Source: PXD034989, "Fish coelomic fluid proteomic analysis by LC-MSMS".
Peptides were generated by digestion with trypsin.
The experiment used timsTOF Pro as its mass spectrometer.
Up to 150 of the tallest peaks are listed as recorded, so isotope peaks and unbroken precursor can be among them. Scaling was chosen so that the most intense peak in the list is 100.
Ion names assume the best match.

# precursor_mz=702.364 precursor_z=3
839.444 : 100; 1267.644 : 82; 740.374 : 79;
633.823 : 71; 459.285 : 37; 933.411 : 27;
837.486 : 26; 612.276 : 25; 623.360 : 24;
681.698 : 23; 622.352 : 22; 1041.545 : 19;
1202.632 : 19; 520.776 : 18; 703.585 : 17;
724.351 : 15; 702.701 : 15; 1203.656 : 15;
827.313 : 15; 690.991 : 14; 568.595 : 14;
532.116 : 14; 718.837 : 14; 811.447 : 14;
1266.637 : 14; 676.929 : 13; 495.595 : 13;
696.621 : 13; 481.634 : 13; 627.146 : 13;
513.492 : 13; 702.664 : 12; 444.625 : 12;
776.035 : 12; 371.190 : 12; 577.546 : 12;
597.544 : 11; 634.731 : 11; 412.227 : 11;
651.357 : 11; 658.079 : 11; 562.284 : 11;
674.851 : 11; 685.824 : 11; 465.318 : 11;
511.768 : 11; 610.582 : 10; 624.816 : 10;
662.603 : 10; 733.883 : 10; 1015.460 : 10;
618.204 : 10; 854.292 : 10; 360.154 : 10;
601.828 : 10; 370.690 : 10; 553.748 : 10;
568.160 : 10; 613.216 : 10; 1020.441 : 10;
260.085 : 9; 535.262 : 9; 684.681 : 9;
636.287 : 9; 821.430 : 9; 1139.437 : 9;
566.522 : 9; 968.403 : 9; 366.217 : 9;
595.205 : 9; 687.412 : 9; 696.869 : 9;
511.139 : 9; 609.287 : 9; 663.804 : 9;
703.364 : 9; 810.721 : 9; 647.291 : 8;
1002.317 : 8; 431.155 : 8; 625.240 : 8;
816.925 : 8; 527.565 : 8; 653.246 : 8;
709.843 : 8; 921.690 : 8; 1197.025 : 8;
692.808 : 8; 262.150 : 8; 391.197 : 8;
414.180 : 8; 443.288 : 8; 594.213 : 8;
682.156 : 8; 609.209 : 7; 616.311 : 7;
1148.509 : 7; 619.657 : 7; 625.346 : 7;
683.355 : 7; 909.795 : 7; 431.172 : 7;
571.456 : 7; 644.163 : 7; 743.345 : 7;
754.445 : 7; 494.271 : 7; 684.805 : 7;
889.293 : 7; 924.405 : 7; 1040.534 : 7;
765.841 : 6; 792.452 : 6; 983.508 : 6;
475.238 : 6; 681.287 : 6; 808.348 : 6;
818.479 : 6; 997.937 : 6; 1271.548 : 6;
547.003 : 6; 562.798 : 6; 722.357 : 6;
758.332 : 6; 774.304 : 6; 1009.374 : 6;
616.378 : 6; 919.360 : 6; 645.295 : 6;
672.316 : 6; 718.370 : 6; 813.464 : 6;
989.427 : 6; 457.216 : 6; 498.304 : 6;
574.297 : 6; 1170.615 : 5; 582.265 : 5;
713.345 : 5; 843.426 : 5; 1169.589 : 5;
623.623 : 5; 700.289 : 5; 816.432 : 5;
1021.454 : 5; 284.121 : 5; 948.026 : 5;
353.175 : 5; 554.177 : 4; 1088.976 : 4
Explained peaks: 459.285 y(4) | 622.352 y(5) +Y | 983.508 y(8) +M[Oxidation]TL | 1040.534 y(9) +G | 520.776 y(9) 2+ | 1169.589 y(10) +E | 1266.637 y(11) +P | 633.823 y(11) 2+ | 683.355 y(12) 2+ +V | 475.238 b(4) | 740.374 b(7) +PPA | 370.690 b(7) 2+ | 839.444 b(8) +V | 685.824 b(13) 2+ | 818.479 y(7)-H2O | 511.768 y(9)-H2O 2+ | 1202.632 y(11)-CH4SO | 624.816 y(11)-H2O 2+ | 651.357 y(12)-CH4SO 2+ | 674.851 y(12)-NH3 2+ | 457.216 b(4)-H2O | 722.357 b(7)-H2O | 821.430 b(8)-H2O | 811.447 a(8) | 284.121 internal-PEG | 431.155 internal-PEGM[Oxidation]
Peptide: KVC[Carbamidomethyl]SPPAVPEGM[Oxidation]TLYPSKK
Match probability: 90%
PTMs: carbamidomethylation on C3 and oxidation on M12 | Calculated mass: 2104.0697 Da | Neutral mass: 2104.070 Da